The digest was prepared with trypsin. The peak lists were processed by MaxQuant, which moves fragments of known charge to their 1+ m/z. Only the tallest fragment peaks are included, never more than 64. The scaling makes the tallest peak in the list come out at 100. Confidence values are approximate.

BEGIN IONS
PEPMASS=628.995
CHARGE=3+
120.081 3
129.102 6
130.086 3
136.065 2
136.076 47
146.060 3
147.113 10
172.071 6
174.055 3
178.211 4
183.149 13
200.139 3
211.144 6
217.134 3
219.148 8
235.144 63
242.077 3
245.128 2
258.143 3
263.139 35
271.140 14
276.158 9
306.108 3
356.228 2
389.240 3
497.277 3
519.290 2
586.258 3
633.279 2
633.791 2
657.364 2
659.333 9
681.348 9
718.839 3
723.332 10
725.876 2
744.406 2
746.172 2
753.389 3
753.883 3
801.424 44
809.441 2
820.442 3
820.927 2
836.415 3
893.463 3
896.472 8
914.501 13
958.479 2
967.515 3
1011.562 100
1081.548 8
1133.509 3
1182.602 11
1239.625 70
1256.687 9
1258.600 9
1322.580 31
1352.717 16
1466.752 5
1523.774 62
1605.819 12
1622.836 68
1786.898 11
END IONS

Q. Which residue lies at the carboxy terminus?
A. Lysine, i.e. K.

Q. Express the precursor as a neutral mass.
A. The expression (m/z − 1.00728) × 3 evaluates to 1883.963 Da.

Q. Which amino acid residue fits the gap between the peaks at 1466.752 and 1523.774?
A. The difference is 57.022, which corresponds to glycine (G), residue mass 57.021.

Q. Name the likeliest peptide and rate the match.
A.
1) VYVGNLGTNASKYEIEK, probability 0.99

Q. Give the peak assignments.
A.
129.102	y1-18
130.086	y1-17
136.076	immonium Y
147.113	y1
172.071	int GN
235.144	a2
245.128	b2-18
258.143	y2-18
263.139	b2
271.140	int VGN
276.158	y2
389.240	y3
681.348	y5
753.389	y14-18^2
753.883	y14-17^2
809.441	y6
893.463	y16^2
896.472	y7
967.515	y8
1081.548	y9
1182.602	y10
1239.625	y11
1352.717	y12
1466.752	y13
1523.774	y14
1605.819	y15-17
1622.836	y15

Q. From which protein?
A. SFRICE_012278 (SFRICE_012278, A0A2H1W772, Spodoptera frugiperda), residues 13 to 29; the same sequence is also encoded elsewhere (other genes: 2).

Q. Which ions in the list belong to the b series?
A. b2.